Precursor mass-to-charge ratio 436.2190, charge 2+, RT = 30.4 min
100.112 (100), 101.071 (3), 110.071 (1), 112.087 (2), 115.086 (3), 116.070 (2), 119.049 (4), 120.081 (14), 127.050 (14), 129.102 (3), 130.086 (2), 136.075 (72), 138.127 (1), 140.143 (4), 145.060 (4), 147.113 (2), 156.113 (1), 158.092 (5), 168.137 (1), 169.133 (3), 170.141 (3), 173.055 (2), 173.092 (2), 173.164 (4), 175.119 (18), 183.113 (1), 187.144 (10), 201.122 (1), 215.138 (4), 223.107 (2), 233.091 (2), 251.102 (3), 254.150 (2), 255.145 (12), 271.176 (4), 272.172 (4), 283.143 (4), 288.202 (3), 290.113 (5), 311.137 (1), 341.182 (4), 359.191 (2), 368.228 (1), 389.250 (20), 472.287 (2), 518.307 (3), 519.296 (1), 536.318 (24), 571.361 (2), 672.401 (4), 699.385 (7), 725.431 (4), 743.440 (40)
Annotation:
175.119  y(1) +R
288.202  y(2) +I
389.250  y(3) +T
536.318  y(4) +F
699.385  y(5) +Y
173.055  b(2) +GD
158.092  y(1)-NH3
271.176  y(2)-NH3
518.307  y(4)-H2O
519.296  y(4)-NH3
145.060  a(2)
187.144  int TI-CO
215.138  int TI
283.143  int YF-CO
311.137  int YF
112.087  imm. R-NH3
120.081  imm. F
136.075  imm. Y
What it could be:
#1 GDYFTIR: 99%
Modifications: none | Elemental formula: C40H58N10O12 | Monoisotopic mass: 870.4236 Da | Precursor error: -0.1 ppm | Share of listed intensity explained: 45% | Backbone bonds with an ion: 5 of 6 | Precursor neutral mass: 870.423 Da | Termini: one end was not made by the enzyme

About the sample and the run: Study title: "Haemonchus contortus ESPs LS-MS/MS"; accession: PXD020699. Material from Haemonchus contortus was analysed. Experimental condition: material: excretory-secretory products. Proteins were proteolysed with trypsin. Fragment spectra were generated by HCD and measured on Q Exactive.